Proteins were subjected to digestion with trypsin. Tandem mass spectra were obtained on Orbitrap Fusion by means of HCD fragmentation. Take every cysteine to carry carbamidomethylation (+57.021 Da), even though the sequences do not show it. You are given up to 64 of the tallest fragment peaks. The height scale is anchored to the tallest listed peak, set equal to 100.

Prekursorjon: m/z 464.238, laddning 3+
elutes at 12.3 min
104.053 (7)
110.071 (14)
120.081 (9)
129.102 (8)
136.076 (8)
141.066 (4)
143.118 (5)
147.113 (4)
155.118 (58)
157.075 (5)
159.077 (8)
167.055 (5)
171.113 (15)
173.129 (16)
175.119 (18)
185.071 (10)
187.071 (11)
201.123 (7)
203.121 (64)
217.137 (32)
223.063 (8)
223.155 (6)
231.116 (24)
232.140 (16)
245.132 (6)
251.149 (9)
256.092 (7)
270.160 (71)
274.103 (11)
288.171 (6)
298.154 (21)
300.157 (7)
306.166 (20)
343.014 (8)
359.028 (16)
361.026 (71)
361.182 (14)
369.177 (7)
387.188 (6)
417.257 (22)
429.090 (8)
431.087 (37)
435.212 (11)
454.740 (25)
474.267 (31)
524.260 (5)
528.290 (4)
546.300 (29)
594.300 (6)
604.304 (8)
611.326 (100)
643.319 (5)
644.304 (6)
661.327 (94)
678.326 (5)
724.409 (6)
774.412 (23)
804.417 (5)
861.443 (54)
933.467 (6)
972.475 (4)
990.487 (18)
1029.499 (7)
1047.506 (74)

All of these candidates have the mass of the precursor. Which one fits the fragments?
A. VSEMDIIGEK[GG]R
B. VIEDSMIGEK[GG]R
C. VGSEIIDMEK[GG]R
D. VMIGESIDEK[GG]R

VMIGESIDEK[GG]R, candidate D. The matched b and y ions number 3 for A, 3 for B, 3 for C and 10 for D.

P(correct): 99%
What each peak is: 175.119 = y1 | 417.257 = y2 | 546.300 = y3 | 661.327 = y4 | 774.412 = y5 | 861.443 = y6 | 990.487 = y7 | 1047.506 = y8 | 524.260 = y8(2+) | 231.116 = b2 | 528.290 = y3-18 | 643.319 = y4-18 | 644.304 = y4-17 | 972.475 = y7-18 | 1029.499 = y8-18 | 203.121 = a2 | 256.092 = internal GES-18 | 274.103 = internal GES | 300.157 = internal IGE | 387.188 = internal IGES | 104.053 = imm. M